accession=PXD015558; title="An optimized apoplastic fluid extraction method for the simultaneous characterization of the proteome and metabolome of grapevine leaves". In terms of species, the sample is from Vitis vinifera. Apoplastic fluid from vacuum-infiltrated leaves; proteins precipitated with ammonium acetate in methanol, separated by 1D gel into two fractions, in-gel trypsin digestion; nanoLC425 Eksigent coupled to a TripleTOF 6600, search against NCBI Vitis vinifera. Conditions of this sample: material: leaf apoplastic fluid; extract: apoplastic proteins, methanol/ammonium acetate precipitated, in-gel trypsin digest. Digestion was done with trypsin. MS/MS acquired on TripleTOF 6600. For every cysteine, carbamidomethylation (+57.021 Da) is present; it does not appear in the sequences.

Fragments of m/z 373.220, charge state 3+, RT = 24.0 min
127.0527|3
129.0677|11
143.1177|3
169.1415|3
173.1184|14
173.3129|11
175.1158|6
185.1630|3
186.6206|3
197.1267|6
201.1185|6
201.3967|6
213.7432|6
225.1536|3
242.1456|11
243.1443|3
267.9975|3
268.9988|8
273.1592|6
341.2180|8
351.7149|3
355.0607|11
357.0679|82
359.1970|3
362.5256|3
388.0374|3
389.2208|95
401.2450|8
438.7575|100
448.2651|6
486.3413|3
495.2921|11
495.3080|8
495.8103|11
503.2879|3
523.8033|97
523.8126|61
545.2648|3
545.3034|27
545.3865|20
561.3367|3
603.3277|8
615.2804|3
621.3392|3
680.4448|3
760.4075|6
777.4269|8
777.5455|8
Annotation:
* 175.1158 = y(1) +R
* 777.4269 = y(6)
* 389.2208 = y(6)++
* 438.7575 = y(7)++ +V
* 495.2921 = y(8)++ +I
* 523.8126 = y(9)++ +G
* 129.0677 = b(2) +AG
* 242.1456 = b(3) +I
* 341.2180 = b(4) +V
* 760.4075 = y(6)-NH3
* 197.1267 = VP internal
* 603.3277 = PVSYR internal
* 243.1443 = b(3) 13C
Peptide call: AGIVPVSYRR
P(correct): 95%
Modifications: none | Molecular formula: C50H84N16O13 | Monoisotopic mass: 1116.6404 Da | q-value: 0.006 | Order not fixed by the main ion series: P5-R9